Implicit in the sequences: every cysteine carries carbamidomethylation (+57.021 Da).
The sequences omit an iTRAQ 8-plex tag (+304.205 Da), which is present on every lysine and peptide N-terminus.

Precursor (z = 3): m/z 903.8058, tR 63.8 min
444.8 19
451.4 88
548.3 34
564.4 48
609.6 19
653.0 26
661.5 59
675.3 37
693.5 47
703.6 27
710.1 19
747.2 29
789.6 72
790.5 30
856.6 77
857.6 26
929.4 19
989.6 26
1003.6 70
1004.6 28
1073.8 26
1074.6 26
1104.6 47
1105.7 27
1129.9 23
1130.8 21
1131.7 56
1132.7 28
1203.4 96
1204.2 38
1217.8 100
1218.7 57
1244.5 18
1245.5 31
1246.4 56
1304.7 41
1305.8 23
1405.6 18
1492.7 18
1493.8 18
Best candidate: ATAIQVTDISGGCGAM[Oxidation]YEIK
Reliability: 0.99
PTMs: oxidation on M16 | Share of listed intensity explained: 79% | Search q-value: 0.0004 | Protein: BolA family member 3 (Bola3, A0ABK0LLV6) | Residues: 134-153 | Precursor neutral mass: 2708.396 Da
Peak labels:
451.4,y1
548.3,b3
564.4,y2
609.6,b9²⁺
653.0,b10²⁺
661.5,b4
693.5,y3
703.6,y10²⁺
710.1,b12²⁺
747.2,y11²⁺
789.6,b5
790.5,b5 iso1
856.6,y4
857.6,y4 iso1
989.6,b7
1003.6,y5
1004.6,y5 iso1
1073.8,b18²⁺
1074.6,y6
1104.6,b8
1105.7,b8 iso1
1129.9,b19²⁺
1131.7,y7
1132.7,y7 iso1
1217.8,b9
1218.7,b9 iso1
1304.7,b10
1305.8,b10 iso1
1405.6,y10
1492.7,y11
1493.8,y11 iso1

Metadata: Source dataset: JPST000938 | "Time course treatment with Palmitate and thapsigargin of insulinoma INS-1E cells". Sample source (organism): Rattus rattus. Recorded for this sample: material: INS-1E insulinoma cells; strain: INS-1E. Proteolysis was carried out with trypsin. Fragmentation: CID; instrument: LTQ Orbitrap Velos. Fragment masses are of low resolution, good to about 0.5 m/z.